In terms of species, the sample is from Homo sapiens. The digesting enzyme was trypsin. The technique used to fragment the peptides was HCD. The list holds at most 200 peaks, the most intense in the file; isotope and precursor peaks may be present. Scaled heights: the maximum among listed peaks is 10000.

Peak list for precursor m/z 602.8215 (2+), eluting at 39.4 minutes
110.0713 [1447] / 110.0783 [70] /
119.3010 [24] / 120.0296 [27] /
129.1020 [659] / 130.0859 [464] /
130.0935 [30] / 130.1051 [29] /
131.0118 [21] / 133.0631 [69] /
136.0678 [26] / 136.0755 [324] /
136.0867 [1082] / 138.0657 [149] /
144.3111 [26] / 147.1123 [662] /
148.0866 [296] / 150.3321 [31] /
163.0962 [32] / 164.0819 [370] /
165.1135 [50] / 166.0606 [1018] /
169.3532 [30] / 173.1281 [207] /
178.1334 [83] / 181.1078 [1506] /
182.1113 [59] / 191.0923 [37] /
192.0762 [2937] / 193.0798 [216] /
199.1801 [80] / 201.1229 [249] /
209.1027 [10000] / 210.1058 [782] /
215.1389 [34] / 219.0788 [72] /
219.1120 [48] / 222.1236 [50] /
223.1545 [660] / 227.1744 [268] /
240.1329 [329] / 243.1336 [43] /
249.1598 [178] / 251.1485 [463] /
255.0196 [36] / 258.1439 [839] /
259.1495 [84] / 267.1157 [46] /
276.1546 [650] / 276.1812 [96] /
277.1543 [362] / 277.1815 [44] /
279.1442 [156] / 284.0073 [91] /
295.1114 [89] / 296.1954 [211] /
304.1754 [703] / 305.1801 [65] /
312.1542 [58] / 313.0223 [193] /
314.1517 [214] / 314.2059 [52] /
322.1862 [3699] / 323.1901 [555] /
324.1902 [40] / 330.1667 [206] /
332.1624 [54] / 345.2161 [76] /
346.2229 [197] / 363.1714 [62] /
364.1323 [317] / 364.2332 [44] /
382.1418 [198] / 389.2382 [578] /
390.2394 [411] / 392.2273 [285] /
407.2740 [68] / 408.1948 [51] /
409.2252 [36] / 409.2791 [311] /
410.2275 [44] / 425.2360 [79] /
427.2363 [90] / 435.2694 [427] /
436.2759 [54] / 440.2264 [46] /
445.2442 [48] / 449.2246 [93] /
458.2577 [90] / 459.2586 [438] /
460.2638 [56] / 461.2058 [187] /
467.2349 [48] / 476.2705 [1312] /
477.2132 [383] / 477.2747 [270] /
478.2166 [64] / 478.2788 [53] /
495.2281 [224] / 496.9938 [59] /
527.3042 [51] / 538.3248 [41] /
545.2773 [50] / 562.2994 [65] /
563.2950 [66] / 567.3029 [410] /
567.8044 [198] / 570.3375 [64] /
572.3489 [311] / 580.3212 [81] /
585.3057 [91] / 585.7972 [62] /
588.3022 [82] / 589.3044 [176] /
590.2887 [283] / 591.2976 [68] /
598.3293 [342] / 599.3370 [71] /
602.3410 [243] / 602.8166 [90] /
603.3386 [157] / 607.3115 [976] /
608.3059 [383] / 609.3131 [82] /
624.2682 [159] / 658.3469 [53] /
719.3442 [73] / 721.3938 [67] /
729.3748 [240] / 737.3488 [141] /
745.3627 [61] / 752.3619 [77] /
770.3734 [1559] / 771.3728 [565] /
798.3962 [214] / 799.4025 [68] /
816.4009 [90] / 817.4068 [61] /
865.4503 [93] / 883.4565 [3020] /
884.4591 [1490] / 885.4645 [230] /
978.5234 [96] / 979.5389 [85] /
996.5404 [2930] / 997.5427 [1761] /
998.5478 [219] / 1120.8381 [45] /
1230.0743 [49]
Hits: {"AHILYMSLEK": "99%"}
PTMs: none | Elemental formula: C55H89N13O15S | Theoretical neutral mass: 1203.6322 Da | Precursor mass error: -3.1 ppm | Share of listed intensity explained: 78% | Bond coverage: 9 of 9 | Protein match: SERTA domain-containing protein 4 (SERTAD4, Q9NUC0) | Observed mass: 1203.628 Da | Order not fixed by the main ion series: none
Marked peaks: 110.0713 is imm(H) | 129.1020 is y1-H2O | 130.0859 is y1-NH3 | 130.1051 is y1-H2O 13C | 136.0755 is imm(Y) | 147.1123 is y1 | 173.1281 is SL-CO internal | 181.1078 is a2 | 182.1113 is a2 13C | 191.0923 is b2-H2O | 199.1801 is IL-CO internal | 201.1229 is SL internal | 209.1027 is b2 | 210.1058 is b2 13C | 215.1389 is LE-CO internal | 219.0788 is MS internal | 223.1545 is HI-CO internal | 227.1744 is IL internal | 243.1336 is LE internal | 249.1598 is LY-CO internal | 251.1485 is HI internal | 258.1439 is y2-H2O | 259.1495 is y2-H2O 13C | 267.1157 is YM-CO internal | 276.1546 is y2 | 277.1543 is LY internal | 295.1114 is YM internal | 304.1754 is b3-H2O | 305.1801 is b3-H2O 13C | 312.1542 is SLE-H2O internal | 314.1517 is MSL-H2O internal | 322.1862 is b3 | 323.1901 is b3 13C | 324.1902 is b3 13C2 | 330.1667 is SLE internal | 332.1624 is MSL internal | 364.1323 is YMS-H2O internal | 364.2332 is HIL internal | 382.1418 is YMS internal | 389.2382 is y3 | 390.2394 is ILY internal | 407.2740 is a4 | 408.1948 is LYM internal | 435.2694 is b4 | 436.2759 is b4 13C | 458.2577 is y4-H2O | 461.2058 is MSLE internal | 476.2705 is y4 | 477.2747 is y4 13C | 478.2788 is y4 13C2 | 495.2281 is LYMS internal | 567.3029 is y9++ | 567.8044 is y9++ 13C | 570.3375 is a5 | 580.3212 is b5-H2O | 589.3044 is y5-H2O | 590.2887 is y5-NH3 | 591.2976 is y5-NH3 13C | 598.3293 is b5 | 599.3370 is b5 13C | 607.3115 is y5 | 729.3748 is b6 | 752.3619 is y6-H2O | 770.3734 is y6 | 771.3728 is y6 13C | 798.3962 is b7-H2O | 799.4025 is b7-H2O 13C | 816.4009 is b7 | 817.4068 is b7 13C | 865.4503 is y7-H2O | 883.4565 is y7 | 884.4591 is y7 13C | 885.4645 is y7 13C2 | 978.5234 is y8-H2O | 996.5404 is y8 | 997.5427 is y8 13C | 998.5478 is y8 13C2